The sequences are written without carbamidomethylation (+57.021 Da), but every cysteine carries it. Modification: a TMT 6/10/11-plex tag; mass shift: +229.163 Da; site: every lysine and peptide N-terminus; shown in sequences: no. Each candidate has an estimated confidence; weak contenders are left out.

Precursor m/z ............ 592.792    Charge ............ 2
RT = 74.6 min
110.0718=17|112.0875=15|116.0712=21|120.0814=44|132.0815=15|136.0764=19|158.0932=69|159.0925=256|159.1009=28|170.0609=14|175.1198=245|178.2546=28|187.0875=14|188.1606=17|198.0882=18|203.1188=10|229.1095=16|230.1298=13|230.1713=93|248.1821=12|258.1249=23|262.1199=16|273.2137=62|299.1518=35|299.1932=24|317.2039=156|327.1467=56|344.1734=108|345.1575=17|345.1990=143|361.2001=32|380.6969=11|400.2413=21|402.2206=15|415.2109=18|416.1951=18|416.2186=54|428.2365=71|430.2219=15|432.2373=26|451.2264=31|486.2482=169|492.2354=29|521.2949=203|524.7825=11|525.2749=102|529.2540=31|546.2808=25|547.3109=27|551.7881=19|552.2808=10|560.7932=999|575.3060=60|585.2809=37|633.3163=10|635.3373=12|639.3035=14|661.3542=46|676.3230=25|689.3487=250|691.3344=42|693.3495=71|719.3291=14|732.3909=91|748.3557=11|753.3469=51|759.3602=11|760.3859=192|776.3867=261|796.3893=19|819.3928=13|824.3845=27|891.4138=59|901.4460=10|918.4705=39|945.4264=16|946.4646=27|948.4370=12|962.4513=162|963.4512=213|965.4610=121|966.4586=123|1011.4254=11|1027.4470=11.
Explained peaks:
175.1198  y1 +R
361.2001  y2 +W
432.2373  y3 +A
546.2808  y4 +N
693.3495  y5 +F
345.1990  b1 +D
492.2354  b2 +M[Oxidation]
639.3035  b3 +F
753.3469  b4 +N
824.3845  b5 +A
158.0932  y1-NH3
344.1734  y2-NH3
415.2109  y3-NH3
529.2540  y4-NH3
676.3230  y5-NH3
776.3867  y6-CH4SO
428.2365  b2-CH4SO
575.3060  b3-CH4SO
689.3487  b4-CH4SO
760.3859  b5-CH4SO
946.4646  b6-CH4SO
317.2039  a1
796.3893  a5
560.7932  p-CH4SO(2+)
112.0875  immonium R-NH3
120.0814  immonium F
159.0925  immonium W
230.1713  tag ion
Proposed peptide: DM[Oxidation]FNAWR
ID confidence: 99%
Mods: oxidation on M2 | Chemical formula: C50[13C]4H78N13[15N]O14S | Matched intensity: 60% | Bond coverage: 6 of 6 | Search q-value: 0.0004 | Observed mass: 1183.569 Da | Order taken from the database: none

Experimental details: In terms of species, the sample is from Desulfitobacterium hafniense DCB-2. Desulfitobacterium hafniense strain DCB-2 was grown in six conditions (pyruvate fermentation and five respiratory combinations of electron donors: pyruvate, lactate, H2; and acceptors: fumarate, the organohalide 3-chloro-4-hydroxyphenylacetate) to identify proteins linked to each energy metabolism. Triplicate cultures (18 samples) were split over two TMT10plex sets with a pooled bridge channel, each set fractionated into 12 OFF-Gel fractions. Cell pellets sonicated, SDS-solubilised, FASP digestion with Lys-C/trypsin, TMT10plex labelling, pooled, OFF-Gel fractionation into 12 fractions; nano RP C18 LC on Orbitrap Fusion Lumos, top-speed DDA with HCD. Sample conditions: strain: DCB-2; material: cells; extract: OFF-Gel peptide fraction; fraction: 04. Proteins were digested with trypsin. For these measurements the instrument was Orbitrap Fusion Lumos and fragmentation was done by HCD.